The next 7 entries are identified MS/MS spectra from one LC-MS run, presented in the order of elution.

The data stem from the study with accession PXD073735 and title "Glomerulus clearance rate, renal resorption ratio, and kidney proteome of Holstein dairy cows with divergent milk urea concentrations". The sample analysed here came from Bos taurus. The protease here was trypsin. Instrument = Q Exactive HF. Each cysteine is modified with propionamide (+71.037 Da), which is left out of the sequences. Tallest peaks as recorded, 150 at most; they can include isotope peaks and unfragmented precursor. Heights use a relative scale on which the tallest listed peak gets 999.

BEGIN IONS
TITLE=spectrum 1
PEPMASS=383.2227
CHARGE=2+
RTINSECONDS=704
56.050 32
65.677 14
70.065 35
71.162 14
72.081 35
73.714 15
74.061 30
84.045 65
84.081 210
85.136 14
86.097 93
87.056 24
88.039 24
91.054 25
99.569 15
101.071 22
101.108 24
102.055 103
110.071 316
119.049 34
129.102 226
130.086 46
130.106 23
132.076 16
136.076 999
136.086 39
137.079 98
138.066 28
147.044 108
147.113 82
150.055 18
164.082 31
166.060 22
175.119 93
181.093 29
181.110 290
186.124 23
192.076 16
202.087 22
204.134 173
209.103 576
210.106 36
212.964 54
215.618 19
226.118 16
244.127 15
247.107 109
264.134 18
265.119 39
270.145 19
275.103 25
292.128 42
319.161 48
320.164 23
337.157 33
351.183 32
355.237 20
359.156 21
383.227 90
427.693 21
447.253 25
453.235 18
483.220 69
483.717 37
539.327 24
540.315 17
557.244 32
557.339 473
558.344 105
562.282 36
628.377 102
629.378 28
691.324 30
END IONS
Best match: HAPTAIR
Estimated probability: 0.85
Monoisotopic mass: 764.4293 Da | Species: Bos taurus | Neutral mass: 764.431 Da
Peaks accounted for:
ion	m/z
imm(P)	70.065
imm(T)	74.061
imm(L/I)	86.097
imm(H)	110.071
y1	175.119
a2	181.110
b2	209.103
b2 iso1	210.106
internal APT	270.145
internal PTAI	383.227
y5-H2O	539.327
y5-NH3	540.315
y5	557.339
y5 iso1	558.344
y6	628.377
y6 iso1	629.378
Probable second peptide in the scan: YQYEDKDGK [z=3] - y1 147.113, y2 204.134, b2 292.128, y3 319.161, y4 447.253, y5 562.282, y6 691.324

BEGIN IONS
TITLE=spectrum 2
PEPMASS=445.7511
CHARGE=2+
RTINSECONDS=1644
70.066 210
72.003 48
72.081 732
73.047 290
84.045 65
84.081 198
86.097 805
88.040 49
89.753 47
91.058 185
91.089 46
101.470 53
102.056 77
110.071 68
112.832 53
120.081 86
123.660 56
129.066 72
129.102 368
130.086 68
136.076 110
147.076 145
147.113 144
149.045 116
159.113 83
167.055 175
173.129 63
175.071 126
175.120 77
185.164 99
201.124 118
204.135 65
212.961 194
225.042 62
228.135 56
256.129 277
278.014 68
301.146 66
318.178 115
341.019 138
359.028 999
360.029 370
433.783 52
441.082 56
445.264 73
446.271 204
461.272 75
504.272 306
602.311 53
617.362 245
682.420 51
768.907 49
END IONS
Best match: SSVLSVNGK
Estimated probability: 0.99
Monoisotopic mass: 889.4869 Da | Species: Bos taurus | Neutral mass: 889.488 Da
Peaks accounted for:
ion	m/z
imm(V)	72.081
imm(K-NH3)	84.081
imm(L/I)	86.097
y1-H2O	129.102
y1-NH3	130.086
a2	147.076
y1	147.113
b2	175.071
y2	204.135
b3-H2O	256.129
y3	318.178
y6	617.362

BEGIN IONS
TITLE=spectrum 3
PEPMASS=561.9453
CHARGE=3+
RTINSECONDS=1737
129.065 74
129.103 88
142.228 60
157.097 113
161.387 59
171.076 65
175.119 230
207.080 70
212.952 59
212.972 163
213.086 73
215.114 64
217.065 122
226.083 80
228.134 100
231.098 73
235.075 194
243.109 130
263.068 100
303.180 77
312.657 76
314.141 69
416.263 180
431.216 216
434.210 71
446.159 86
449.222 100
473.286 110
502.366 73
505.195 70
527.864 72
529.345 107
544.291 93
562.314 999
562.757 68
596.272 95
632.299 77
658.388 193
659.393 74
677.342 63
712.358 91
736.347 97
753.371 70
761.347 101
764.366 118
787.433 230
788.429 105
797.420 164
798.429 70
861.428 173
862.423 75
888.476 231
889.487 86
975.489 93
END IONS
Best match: VGAPGGQGQAPSGM[Oxidation]GALGR
Estimated probability: 0.90
Monoisotopic mass: 1682.8159 Da | Species: Bos taurus | Neutral mass: 1682.814 Da
Peaks accounted for:
ion	m/z
a2	129.103
b2	157.097
y1	175.119
y2-NH3	215.114
b3	228.134
internal GGQ	243.109
y4	416.263
y9^2+	431.216
y5	473.286
y7	677.342
y8	764.366
y9	861.428

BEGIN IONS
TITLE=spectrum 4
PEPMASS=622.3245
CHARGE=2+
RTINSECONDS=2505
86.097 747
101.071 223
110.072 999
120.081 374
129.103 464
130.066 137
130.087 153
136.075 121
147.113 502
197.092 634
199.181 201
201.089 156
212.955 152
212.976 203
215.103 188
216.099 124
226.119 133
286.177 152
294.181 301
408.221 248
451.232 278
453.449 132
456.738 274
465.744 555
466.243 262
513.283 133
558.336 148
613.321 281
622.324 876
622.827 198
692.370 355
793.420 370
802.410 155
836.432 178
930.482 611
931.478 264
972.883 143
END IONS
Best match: [Acetyl]-TAVHTGNINFK
Estimated probability: 0.99
Monoisotopic mass: 1242.6357 Da | Species: Bos taurus | Neutral mass: 1242.634 Da
Peaks accounted for:
ion	m/z
imm(L/I)	86.097
imm(H)	110.072
imm(F)	120.081
y1-H2O	129.103
y1-NH3	130.087
y1	147.113
b2-H2O	197.092
b2	215.103
a3	286.177
y2	294.181
y3	408.221
b4	451.232
y8-H2O^2+	456.738
y8^2+	465.744
y8^2+ iso1	466.243
precursor-H2O^2+	613.321
precursor^2+	622.324
precursor^2+ iso1	622.827
y6	692.370
y7	793.420
b8	836.432
y8	930.482
y8 iso1	931.478

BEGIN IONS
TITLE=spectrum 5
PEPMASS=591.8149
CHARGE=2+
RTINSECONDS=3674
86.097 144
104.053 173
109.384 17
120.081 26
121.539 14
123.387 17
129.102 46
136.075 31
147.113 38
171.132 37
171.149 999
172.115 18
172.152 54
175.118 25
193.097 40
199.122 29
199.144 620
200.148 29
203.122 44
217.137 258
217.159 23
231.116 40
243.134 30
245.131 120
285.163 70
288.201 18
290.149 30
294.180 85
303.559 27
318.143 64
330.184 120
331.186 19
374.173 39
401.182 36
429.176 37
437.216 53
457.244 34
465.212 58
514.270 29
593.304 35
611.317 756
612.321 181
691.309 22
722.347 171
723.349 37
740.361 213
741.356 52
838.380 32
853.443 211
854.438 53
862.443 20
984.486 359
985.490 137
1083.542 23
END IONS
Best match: VVMIEPGYFK
Estimated probability: 0.99
Monoisotopic mass: 1181.6155 Da | Species: Bos taurus | Neutral mass: 1181.615 Da
Peaks accounted for:
ion	m/z
imm(L/I)	86.097
imm(M)	104.053
imm(F)	120.081
y1-H2O	129.102
imm(Y)	136.075
y1	147.113
a2	171.149
a2 iso1	172.152
b2	199.144
b2 iso1	200.148
internal VM-CO	203.122
internal MI-CO	217.137
internal VM	231.116
internal IE	243.134
internal MI	245.131
y2	294.180
internal PGY	318.143
b3	330.184
b3 iso1	331.186
internal MIE	374.173
y3	457.244
internal PGYF	465.212
y4	514.270
y5	611.317
y5 iso1	612.321
y6-H2O	722.347
y6-H2O iso1	723.349
y6	740.361
y7	853.443
y7 iso1	854.438
y8	984.486
y8 iso1	985.490

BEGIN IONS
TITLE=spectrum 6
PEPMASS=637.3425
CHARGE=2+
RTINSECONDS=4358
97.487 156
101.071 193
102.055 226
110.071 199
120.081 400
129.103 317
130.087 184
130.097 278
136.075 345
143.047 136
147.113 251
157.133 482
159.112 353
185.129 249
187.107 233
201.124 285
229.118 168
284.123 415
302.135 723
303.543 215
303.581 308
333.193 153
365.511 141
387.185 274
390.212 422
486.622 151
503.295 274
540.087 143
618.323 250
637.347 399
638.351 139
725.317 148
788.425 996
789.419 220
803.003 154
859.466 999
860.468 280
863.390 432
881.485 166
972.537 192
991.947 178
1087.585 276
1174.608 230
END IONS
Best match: VSDLAGLDIGWK
Estimated probability: 0.99
Monoisotopic mass: 1272.6714 Da | Species: Bos taurus | Neutral mass: 1272.670 Da
Peaks accounted for:
ion	m/z
y1-H2O	129.103
y1-NH3	130.087
y1	147.113
internal LA-CO	157.133
a2	159.112
internal LA	185.129
b2	187.107
internal DL-CO	201.124
internal DL	229.118
b3-H2O	284.123
b3	302.135
y2	333.193
internal SDLA	387.185
y3	390.212
y4	503.295
y5	618.323
y7	788.425
y8	859.466
y8 iso1	860.468
y9	972.537
y10	1087.585
y11	1174.608

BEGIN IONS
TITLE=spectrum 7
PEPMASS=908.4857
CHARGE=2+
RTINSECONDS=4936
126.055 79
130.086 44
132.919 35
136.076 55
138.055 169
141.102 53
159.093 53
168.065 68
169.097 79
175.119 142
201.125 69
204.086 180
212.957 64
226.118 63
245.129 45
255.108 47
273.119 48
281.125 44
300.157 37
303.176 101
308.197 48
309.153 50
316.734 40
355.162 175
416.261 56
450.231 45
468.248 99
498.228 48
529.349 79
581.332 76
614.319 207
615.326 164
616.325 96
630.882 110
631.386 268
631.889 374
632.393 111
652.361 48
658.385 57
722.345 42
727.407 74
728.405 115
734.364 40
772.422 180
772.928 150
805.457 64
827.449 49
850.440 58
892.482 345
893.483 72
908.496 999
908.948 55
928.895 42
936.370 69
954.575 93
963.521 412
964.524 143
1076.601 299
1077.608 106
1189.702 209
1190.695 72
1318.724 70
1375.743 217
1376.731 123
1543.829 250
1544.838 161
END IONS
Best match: GSQPAGELLASFELIQR
Estimated probability: 0.99
Monoisotopic mass: 1814.9527 Da | Species: Bos taurus | Neutral mass: 1814.957 Da
Peaks accounted for:
ion	m/z
internal PA-CO	141.102
internal PA	169.097
y1	175.119
internal QP	226.118
a3	245.129
b3-H2O	255.108
b3	273.119
y2	303.176
internal PAGE	355.162
y3	416.261
b6	498.228
y4	529.349
y5	658.385
b8-H2O	722.345
y14^2+	772.422
y14^2+ iso1	772.928
y6	805.457
y15-H2O^2+	827.449
y7	892.482
y7 iso1	893.483
y8	963.521
y8 iso1	964.524
y9	1076.601
y9 iso1	1077.608
y10	1189.702
y10 iso1	1190.695
y11	1318.724
y12	1375.743
y14	1543.829
y14 iso1	1544.838